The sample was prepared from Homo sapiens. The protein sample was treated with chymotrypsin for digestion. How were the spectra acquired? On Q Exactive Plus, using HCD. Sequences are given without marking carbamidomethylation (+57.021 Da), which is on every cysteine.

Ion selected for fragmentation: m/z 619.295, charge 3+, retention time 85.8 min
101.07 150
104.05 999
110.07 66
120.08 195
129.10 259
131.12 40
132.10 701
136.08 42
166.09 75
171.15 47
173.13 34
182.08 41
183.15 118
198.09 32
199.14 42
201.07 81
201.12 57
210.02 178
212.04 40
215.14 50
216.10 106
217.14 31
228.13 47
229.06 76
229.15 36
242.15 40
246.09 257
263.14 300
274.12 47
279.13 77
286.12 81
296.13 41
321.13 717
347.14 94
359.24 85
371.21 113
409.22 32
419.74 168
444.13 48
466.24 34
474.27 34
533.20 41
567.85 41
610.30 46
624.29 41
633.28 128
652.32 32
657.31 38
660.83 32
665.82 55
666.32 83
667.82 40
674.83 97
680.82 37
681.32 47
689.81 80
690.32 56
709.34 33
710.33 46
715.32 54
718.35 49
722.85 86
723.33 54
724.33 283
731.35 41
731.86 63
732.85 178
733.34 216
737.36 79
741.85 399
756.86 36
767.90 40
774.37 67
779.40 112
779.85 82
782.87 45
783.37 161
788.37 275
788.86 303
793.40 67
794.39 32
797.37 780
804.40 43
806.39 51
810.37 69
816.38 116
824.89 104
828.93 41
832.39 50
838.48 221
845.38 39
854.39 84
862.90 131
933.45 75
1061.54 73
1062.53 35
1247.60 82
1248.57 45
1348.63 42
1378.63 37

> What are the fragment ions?
132.10,y1
263.14,y2
246.09,b2
347.14,b3
533.20,b5
633.28,b11^2
1378.63,b12
733.34,b13^2
797.37,b14^2
862.90,b15^2
718.35,y12-NH3^2
229.06,b2-NH3
845.38,b8-H2O
680.82,b12-H2O^2
681.32,b12-NH3^2
724.33,b13-H2O^2
788.37,b14-H2O^2
788.86,b14-NH3^2
173.13,int(LS-CO)
198.09,int(NT-H2O)
201.12,int(LS)
216.10,int(NT)
101.07,imm(Q)
104.05,imm(M)

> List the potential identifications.
MNTGEKTTMRDLSQML (prob. 0.99)

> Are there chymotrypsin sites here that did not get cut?
Missed cleavages: 1; C-terminal to L12.

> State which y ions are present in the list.
y1 and y2.